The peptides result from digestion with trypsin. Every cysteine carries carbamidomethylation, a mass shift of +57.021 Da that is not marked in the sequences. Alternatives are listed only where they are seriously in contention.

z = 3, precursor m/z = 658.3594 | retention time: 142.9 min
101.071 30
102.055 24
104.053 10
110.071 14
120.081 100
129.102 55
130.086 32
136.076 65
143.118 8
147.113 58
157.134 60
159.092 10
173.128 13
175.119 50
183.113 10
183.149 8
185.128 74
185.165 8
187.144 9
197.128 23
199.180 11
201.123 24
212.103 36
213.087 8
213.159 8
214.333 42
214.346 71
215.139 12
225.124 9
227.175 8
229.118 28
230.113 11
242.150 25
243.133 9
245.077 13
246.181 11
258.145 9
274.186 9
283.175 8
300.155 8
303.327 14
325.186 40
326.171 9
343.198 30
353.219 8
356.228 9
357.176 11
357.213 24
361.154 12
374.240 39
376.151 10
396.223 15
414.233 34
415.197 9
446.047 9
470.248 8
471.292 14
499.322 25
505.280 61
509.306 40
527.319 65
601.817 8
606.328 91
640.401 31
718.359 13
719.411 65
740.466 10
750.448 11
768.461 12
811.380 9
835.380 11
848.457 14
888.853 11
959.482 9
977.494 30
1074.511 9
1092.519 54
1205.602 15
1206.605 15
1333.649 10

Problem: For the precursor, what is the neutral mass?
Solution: It comes to 1972.056 Da, via (m/z − 1.00728) × 3.

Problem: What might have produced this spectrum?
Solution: IAIGTAIQLDEELTMQVK (very high, 99%)

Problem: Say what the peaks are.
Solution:
- Q immonium, 101.071
- E immonium, 102.055
- M immonium, 104.053
- y1-H2O, 129.102
- y1-NH3, 130.086
- y1, 147.113
- a2, 157.134
- b2, 185.128
- internal LT-CO, 187.144
- internal LT-H2O, 197.128
- internal LD-CO, 201.123
- internal GTA-H2O, 212.103
- internal LT, 215.139
- internal EL-H2O, 225.124
- internal LD, 229.118
- internal GTA, 230.113
- internal IQ, 242.150
- internal EL, 243.133
- internal DE, 245.077
- y2, 246.181
- internal AIGT, 343.198
- y3-H2O, 356.228
- internal QLD, 357.176
- y3-NH3, 357.213
- internal TMQ, 361.154
- y3, 374.240
- internal TAIQ, 414.233
- a6, 499.322
- y4, 505.280
- b6-H2O, 509.306
- b6, 527.319
- y5, 606.328
- b7, 640.401
- y6, 719.411
- a8, 740.466
- b8-H2O, 750.448
- b8, 768.461
- y7, 848.457
- y8-H2O, 959.482
- y8, 977.494
- y9-H2O, 1074.511
- y9, 1092.519
- y10, 1205.602
- y10 isotope, 1206.605

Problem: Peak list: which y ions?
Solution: y1, y2, y3, y4, y5, y6, y7, y8, y9 and y10.

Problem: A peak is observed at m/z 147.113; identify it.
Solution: m/z 147.113 = y1; the last residue (K), charge 1+.